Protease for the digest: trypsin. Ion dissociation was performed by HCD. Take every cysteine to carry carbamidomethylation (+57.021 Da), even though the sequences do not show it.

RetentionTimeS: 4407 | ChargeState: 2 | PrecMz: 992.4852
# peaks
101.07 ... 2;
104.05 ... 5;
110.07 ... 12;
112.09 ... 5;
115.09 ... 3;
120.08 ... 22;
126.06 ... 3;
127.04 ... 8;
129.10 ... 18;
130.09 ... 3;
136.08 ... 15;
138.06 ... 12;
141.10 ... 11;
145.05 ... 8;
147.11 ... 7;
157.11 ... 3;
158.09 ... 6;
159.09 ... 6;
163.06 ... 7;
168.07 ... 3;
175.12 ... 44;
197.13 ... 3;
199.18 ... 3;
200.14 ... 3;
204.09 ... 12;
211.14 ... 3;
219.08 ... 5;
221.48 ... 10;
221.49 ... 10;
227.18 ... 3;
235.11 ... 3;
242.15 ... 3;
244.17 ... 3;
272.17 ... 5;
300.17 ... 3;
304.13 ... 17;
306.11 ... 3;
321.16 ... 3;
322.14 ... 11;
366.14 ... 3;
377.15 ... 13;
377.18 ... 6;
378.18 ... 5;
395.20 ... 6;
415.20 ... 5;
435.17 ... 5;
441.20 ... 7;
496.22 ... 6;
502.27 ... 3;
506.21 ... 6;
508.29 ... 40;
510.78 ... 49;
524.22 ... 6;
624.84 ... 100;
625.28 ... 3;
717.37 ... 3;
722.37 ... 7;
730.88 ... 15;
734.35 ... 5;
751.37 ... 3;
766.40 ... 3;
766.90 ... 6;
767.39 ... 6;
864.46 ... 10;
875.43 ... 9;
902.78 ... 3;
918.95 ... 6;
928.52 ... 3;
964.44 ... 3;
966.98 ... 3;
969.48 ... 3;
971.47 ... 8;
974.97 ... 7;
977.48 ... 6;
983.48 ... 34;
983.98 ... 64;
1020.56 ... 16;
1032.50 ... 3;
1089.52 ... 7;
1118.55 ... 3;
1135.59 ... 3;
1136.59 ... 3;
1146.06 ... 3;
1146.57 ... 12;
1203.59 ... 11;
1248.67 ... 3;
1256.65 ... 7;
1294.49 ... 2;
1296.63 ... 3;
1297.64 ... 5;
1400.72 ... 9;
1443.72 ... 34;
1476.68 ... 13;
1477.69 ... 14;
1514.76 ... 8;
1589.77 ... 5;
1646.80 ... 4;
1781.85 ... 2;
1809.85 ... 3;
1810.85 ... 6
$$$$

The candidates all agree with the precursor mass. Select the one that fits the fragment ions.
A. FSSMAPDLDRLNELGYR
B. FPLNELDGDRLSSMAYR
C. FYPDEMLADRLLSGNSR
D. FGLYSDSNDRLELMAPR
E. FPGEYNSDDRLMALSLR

Candidate A. Ion types: b and y; matched: 21 for A, 4 for B, 3 for C, 4 for D and 3 for E.

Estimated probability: 99%
Fragment matches:
- Imm-M, 104.05
- Imm-R-NH3, 112.09
- Imm-F, 120.08
- Imm-Y, 136.08
- y1-H2O+, 157.11
- y1-NH3+, 158.09
- y1+, 175.12
- internal SM, 219.08
- b2+, 235.11
- b3-H2O+, 304.13
- internal SSM, 306.11
- y2-NH3+, 321.16
- b3+, 322.14
- internal SSMA, 377.15
- y3-NH3+, 378.18
- y3+, 395.20
- b4-H2O+, 435.17
- internal PDLD, 441.20
- a5+, 496.22
- y8-NH3++, 502.27
- b5-H2O+, 506.21
- y4+, 508.29
- y8++, 510.78
- b5+, 524.22
- y10++, 624.84
- y12-NH3++, 722.37
- y12++, 730.88
- y6-NH3+, 734.35
- y6+, 751.37
- y13++, 766.40
- y7+, 864.46
- y15++, 875.43
- y16++, 918.95
- p-H2O++, 983.48
- p-NH3++, 983.98
- y8+, 1020.56
- y9-NH3+, 1118.55
- y9+, 1135.59
- y9+ iso1, 1136.59
- y10+, 1248.67
- y12-NH3+, 1443.72
- b13+, 1476.68
- b13+ iso1, 1477.69
- y13-NH3+, 1514.76
- b14+, 1589.77
- b15+, 1646.80
- a16+, 1781.85
- b16+, 1809.85
- b16+ iso1, 1810.85